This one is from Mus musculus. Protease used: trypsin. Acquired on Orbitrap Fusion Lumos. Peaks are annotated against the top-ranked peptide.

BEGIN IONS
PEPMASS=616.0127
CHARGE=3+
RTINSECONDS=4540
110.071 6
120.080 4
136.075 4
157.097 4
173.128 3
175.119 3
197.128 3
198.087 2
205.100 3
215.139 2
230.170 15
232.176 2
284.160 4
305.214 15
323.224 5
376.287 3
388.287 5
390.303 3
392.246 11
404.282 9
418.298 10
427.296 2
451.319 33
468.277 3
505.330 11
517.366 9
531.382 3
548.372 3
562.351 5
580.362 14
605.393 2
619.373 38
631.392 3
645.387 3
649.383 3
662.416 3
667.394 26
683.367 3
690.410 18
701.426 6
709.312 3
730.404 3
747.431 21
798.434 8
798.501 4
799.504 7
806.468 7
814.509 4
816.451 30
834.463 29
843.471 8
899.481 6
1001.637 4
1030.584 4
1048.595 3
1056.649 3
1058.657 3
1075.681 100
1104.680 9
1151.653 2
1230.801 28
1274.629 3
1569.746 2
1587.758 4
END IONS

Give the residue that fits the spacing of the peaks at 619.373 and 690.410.
A difference of 71.037 is observed; it matches alanine (A), residue mass 71.037.

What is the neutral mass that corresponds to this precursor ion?
Evaluating 3 × (m/z − 1.00728) gives 1845.016 Da.

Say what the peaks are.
{"197.128": "int(LT-H2O)", "215.139": "int(LT)", "305.214": "cleaved tag", "392.246": "b1", "451.319": "y1", "505.330": "b2", "562.351": "y2-H2O", "580.362": "y2", "619.373": "b3", "649.383": "y3-H2O", "662.416": "a4", "667.394": "y3", "690.410": "b4", "730.404": "b5-NH3", "747.431": "b5", "798.434": "y4", "806.468": "a6", "816.451": "b6-H2O", "834.463": "b6", "899.481": "y5", "1030.584": "b8-H2O", "1048.595": "b8"}

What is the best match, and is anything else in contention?
[TMTpro]-SLNAGSLTMSEK[TMTpro]
Match confidence: near certain, 99%

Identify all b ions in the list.
b1, b2, b3, b4, b5, b6 and b8.

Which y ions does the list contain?
y1, y2, y3, y4 and y5.